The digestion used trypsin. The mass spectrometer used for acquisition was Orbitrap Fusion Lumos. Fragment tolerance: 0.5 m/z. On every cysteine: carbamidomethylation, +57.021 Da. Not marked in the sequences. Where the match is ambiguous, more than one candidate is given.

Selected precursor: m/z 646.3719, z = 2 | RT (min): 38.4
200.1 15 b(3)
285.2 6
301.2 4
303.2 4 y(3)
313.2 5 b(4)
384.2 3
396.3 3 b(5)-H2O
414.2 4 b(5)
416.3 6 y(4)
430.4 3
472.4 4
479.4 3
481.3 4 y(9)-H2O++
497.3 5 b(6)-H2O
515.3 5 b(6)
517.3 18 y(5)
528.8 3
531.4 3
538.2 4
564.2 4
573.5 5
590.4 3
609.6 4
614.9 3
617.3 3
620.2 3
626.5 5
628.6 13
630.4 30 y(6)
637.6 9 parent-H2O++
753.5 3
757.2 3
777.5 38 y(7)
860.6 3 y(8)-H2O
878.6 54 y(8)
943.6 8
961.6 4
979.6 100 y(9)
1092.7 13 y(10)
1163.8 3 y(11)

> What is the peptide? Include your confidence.
  GAALTTFITLAGR [very high, 99%]

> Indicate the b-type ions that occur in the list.
b3, b4, b5 and b6.

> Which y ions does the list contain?
y3, y4, y5, y6, y7, y8, y9, y10 and y11.

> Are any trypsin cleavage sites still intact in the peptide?
Count: 0.